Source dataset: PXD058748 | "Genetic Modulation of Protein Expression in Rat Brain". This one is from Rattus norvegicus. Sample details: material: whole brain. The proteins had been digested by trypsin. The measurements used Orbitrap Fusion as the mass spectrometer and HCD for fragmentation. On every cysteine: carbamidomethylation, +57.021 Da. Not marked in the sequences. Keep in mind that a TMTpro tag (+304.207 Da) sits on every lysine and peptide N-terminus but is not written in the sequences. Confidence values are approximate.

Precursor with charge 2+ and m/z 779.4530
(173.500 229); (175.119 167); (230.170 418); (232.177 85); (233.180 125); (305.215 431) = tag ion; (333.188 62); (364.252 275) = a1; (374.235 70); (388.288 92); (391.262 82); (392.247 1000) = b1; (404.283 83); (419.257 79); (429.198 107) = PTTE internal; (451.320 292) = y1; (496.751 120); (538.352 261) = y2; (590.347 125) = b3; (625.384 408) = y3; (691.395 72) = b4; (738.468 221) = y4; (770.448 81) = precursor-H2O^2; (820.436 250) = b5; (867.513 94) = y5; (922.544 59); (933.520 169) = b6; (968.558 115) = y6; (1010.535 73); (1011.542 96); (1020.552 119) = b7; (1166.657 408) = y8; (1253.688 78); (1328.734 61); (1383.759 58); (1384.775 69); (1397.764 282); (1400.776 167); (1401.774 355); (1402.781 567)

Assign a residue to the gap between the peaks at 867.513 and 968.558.
It works out to 101.045, which fits threonine (T) (residue mass 101.048).

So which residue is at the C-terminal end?
It is lysine (K).

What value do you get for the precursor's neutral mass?
Neutral mass = 2 × (m/z − 1.00728) = 1556.891 Da.

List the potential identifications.
1) SPTTELSSK | 0.99

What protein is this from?
WAS/WASL-interacting protein family member 3 (Wipf3, Q9Z0G8), residues 394 to 402.

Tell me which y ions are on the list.
y1, y2, y3, y4, y5, y6 and y8.